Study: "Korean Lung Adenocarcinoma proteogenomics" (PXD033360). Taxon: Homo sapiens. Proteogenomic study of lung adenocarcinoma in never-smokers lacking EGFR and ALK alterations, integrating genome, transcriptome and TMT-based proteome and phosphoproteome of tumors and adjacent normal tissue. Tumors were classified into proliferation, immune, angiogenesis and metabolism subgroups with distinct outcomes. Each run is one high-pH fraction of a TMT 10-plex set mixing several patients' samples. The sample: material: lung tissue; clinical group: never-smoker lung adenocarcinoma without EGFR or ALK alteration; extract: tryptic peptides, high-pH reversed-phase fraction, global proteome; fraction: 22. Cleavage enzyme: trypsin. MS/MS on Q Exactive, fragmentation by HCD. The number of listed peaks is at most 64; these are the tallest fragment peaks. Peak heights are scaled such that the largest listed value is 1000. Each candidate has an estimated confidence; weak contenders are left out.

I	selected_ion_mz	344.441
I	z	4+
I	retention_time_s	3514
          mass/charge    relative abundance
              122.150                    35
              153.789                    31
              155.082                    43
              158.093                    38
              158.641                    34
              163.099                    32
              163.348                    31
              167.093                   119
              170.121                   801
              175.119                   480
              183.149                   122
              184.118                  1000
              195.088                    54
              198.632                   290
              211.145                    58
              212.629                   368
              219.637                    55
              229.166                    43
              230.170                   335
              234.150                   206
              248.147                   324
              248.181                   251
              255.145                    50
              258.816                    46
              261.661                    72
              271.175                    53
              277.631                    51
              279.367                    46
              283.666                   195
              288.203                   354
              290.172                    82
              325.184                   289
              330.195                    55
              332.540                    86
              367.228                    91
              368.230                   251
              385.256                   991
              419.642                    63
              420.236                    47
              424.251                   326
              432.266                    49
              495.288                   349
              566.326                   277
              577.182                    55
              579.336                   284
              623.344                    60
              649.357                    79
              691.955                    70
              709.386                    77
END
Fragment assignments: 175.119 (y1) | 288.203 (y2) | 385.256 (y3) | 261.661 (y4++) | 579.336 (y5) | 290.172 (y5++) | 367.228 (b1) | 184.118 (b1++) | 424.251 (b2) | 212.629 (b2++) | 495.288 (b3) | 248.147 (b3++) | 566.326 (b4) | 283.666 (b4++) | 158.093 (y1-NH3) | 271.175 (y2-NH3) | 368.230 (y3-NH3) | 649.357 (b5-H2O) | 325.184 (b5-H2O++) | 167.093 (GH-CO internal) | 183.149 (PL-CO internal) | 195.088 (GH internal) | 211.145 (PL internal) | 230.170 (whole tag)
Call: (tmt)-HGAATEGHPLR, 99%
Mods: a TMT 6/10/11-plex tag on the N-terminus
Explained intensity: 72%
Protein: WD repeat- and FYVE domain-containing protein 4 (WDFY4, Q6ZS81)
Species: Homo sapiens
Precursor neutral mass: 1373.735 Da
Order taken from the database: T5-E6